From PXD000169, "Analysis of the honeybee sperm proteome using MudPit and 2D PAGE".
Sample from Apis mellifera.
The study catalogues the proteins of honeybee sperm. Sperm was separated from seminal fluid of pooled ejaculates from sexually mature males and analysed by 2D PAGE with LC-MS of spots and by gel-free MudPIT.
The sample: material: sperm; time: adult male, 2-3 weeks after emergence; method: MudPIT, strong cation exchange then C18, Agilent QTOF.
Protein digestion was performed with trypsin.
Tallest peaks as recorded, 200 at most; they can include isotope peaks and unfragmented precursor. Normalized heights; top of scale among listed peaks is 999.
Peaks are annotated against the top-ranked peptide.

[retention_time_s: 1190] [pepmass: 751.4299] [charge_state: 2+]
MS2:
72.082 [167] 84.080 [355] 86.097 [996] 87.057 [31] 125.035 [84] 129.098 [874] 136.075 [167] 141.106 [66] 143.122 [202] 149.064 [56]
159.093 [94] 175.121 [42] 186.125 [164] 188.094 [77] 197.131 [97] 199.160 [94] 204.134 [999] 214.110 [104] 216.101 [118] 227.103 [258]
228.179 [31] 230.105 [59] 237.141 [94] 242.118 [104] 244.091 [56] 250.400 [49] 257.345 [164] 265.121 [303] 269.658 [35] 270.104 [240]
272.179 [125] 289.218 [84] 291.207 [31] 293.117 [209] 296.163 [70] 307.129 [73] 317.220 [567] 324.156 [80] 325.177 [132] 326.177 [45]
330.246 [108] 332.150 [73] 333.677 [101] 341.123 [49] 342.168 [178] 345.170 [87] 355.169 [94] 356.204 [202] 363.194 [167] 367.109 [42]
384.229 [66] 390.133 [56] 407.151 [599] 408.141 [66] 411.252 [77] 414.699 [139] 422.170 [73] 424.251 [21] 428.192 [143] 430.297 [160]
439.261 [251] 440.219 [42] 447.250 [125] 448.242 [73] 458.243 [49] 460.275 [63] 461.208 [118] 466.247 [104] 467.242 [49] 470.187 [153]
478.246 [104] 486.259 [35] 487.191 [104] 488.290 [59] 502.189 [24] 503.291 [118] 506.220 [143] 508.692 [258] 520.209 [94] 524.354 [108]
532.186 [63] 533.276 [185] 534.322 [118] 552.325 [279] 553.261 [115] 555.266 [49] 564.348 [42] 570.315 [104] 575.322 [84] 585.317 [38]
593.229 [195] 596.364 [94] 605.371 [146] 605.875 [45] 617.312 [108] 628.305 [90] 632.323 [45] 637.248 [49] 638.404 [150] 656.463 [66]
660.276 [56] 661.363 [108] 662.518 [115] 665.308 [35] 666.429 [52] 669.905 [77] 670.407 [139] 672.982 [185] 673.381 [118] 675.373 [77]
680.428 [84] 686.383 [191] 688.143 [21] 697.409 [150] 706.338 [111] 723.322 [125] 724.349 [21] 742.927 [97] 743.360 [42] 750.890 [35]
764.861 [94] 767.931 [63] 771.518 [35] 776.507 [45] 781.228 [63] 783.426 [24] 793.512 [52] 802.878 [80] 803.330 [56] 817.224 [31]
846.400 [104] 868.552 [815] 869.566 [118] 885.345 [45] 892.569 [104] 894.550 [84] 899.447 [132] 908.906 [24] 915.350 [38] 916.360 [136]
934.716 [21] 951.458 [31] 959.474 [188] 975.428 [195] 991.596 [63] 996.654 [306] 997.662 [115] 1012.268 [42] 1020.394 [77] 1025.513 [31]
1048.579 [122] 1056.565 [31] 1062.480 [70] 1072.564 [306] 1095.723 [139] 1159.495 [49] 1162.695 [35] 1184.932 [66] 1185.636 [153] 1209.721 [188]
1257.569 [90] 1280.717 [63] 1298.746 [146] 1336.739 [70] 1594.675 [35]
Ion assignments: 204.134 [y2], 317.220 [y3], 430.297 [y4], 656.463 [y6], 771.518 [y7], 868.552 [y8], 996.654 [y9], 1095.723 [y10], 1209.721 [y11], 605.371 [y11++], 669.905 [y12++], 293.117 [b2], 407.151 [b3], 506.220 [b4], 846.400 [b7], 959.474 [b8], 1072.564 [b9], 1185.636 [b10], 1298.746 [b11], 186.125 [y2-H2O], 596.364 [y11-H2O++], 661.363 [y12-NH3++], 390.133 [b3-NH3], 617.312 [b5-NH3], 414.699 [b7-H2O++], 1280.717 [b11-H2O], 265.121 [a2], 742.927 [precursor-NH3++], 216.101 [EN-CO internal], 244.091 [EN internal], 439.261 [NVKP internal], 72.082 [imm. V], 84.080 [imm. K-NH3], 86.097 [imm. L/I], 87.057 [imm. N], 136.075 [imm. Y], 605.875 [y11++ isotope], 869.566 [y8 isotope], 997.662 [y9 isotope]
Likeliest peptide: YENVKPDILLLGK
Confidence: 99%
Other possibilities: none
Matched intensity: 43%
From protein: Ornithine aminotransferase, mitochondrial (410582, A0A7M7IW91)
Organism: Apis mellifera
Specificity: one end was not made by the enzyme
Order taken from the database: G12-K13